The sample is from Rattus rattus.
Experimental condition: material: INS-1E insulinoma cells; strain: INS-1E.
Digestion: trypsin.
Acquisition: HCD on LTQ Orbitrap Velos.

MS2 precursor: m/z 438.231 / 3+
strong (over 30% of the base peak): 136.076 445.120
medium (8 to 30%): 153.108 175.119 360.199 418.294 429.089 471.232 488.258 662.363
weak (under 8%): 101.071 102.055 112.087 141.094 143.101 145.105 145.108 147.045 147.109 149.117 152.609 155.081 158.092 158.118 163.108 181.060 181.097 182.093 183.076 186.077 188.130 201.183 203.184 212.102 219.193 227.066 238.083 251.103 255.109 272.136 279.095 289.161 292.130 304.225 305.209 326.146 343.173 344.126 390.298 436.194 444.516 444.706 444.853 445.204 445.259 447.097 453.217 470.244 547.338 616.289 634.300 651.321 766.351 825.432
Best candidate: (itraq8)-LEDYQANR
P(correct): 99%
Modified residues: an iTRAQ 8-plex tag on the N-terminus
Molecular formula: C49[13C]7H89N16[15N]O19
Calculated mass: 1311.6726 Da
Explained intensity: 43%
Bond coverage: 7 of 7
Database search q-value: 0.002
Source protein: Nuclear pore complex protein Nup98-Nup96 (Nup98, P49793)
Observed mass: 1311.671 Da
Peak annotations: immonium Q at 101.07, immonium E at 102.06, immonium R-NH3 at 112.09, immonium Y at 136.08, y1-NH3 at 158.09, y1 at 175.12, y2-NH3 at 272.14, y2 at 289.16, cleaved tag at 305.21, y3-NH3 at 343.17, y3 at 360.20, a1 at 390.30, b1 at 418.29, y4-H2O at 470.24, y4-NH3 at 471.23, y4 at 488.26, b2 at 547.34, y5-NH3 at 634.30, y5 at 651.32, b3 at 662.36, y6 at 766.35, b4 at 825.43